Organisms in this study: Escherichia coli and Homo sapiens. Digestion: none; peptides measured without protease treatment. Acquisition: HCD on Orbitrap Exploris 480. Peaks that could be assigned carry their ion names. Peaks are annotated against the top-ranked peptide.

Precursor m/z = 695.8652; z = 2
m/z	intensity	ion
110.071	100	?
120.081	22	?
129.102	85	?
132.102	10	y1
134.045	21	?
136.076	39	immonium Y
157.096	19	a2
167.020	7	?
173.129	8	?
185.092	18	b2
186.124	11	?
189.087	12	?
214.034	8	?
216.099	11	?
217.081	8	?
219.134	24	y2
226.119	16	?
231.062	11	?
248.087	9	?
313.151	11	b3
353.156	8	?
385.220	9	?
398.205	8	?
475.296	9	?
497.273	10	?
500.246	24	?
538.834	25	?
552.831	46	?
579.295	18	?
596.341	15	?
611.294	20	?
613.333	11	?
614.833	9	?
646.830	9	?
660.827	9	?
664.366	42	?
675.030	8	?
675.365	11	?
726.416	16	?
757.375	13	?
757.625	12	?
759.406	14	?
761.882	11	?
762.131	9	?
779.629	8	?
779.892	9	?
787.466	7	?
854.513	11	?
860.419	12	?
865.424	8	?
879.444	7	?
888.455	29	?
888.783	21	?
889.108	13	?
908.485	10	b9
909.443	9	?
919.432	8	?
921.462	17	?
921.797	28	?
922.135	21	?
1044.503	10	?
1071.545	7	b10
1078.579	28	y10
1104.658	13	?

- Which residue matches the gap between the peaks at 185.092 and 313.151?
  The spacing of 128.059 matches glutamine (Q), whose residue mass is 128.059.

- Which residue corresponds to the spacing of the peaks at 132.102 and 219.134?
  Gap: 87.032 | Match: serine (S) | Residue mass: 87.032

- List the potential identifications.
  SPQPDGKVVYTSL
Est. probability: 0.99
Not ruled out: -